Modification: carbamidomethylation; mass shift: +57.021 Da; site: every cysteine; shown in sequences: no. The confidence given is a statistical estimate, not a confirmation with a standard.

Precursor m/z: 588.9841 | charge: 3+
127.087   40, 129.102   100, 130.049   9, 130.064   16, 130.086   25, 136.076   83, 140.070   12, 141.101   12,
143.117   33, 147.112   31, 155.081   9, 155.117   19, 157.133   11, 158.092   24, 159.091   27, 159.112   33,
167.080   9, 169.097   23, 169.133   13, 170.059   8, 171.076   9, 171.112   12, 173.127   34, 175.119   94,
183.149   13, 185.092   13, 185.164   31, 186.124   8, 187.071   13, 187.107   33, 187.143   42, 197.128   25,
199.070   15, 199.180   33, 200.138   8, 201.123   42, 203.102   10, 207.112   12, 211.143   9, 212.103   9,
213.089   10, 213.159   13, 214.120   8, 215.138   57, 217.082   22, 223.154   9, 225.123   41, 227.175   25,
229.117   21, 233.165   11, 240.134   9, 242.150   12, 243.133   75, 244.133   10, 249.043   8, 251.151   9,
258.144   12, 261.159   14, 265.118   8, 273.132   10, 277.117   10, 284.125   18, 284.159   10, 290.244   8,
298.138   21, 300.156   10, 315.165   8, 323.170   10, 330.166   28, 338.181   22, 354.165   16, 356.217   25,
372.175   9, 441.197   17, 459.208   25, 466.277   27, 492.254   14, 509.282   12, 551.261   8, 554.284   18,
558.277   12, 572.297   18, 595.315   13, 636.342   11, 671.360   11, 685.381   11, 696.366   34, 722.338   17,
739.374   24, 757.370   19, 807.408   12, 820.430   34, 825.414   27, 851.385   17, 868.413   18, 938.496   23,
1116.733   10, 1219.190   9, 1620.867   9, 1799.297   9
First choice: not identified
Neutral mass: 1763.930 Da

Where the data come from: The protease here was trypsin. Precursors were fragmented using HCD.